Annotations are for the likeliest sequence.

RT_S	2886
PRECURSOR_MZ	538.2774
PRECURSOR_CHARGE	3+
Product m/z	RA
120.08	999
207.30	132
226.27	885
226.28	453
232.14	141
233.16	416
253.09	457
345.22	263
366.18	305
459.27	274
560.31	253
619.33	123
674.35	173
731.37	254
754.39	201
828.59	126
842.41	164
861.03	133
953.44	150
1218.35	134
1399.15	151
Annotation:
  232.14 y2 +GR
  345.22 y3 +L
  459.27 y4 +N
  560.31 y5 +T
  674.35 y6 +N
  731.37 y7 +G
  619.33 y11²⁺
  754.39 b6
  842.41 y8-NH3
  233.16 a2
  253.09 int. DH
  366.18 int. IDH
  120.08 immonium F
Best match: FIDHLQQGNTNLGR (high, 99%)
Modifications: none
Chemical formula: C69H109N23O22
Theoretical neutral mass: 1611.8118 Da
Precursor mass error: -0.9 ppm
Matched intensity: 65%
Bond coverage: 8 of 13
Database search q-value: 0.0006
Protein match: RNA helicase (CHLRE_03g158750v5, A0A2K3DW82)
Position in protein: 257-270
Precursor neutral mass: 1611.810 Da
Order not shown by the fragments: F1-D3, H4-Q6, G13-R14

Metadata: The study covers Synechocystis sp. PCC 6803 and Chlamydomonas reinhardtii. Digitonin lysis, anti-VIPP1 (Protein A Dynabeads) or anti-FLAG M2 immunoprecipitation, SDS-PAGE, in-gel reduction, alkylation and trypsin digestion; nano-LC C18 with Orbitrap Exploris 480 FAIMS DDA or Orbitrap Astral DIA. Conditions of this sample: extract: co-immunoprecipitation eluate, in-gel trypsin digest. Enzyme used for proteolysis: trypsin. The fragmentation method was HCD.